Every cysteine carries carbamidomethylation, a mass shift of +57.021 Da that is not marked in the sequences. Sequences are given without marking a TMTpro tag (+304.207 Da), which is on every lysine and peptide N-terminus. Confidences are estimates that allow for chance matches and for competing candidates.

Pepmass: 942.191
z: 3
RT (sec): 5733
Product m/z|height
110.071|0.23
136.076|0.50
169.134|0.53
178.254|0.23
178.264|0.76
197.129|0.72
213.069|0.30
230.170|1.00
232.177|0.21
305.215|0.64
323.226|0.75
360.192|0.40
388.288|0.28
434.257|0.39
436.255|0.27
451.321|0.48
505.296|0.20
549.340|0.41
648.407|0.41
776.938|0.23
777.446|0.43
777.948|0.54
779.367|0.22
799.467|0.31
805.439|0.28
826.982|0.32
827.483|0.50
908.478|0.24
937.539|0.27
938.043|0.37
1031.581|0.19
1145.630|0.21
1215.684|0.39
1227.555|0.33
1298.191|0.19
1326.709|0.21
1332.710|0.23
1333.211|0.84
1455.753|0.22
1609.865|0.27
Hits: no confident match
Neutral mass: 2823.551 Da

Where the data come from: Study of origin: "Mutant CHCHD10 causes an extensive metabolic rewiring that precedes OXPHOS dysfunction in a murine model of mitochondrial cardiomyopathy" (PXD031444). The biological material was derived from Mus musculus. Conditions of this sample: material: heart. Proteins were digested with trypsin. The instrument in this experiment was Orbitrap Fusion Lumos; ions were fragmented by HCD.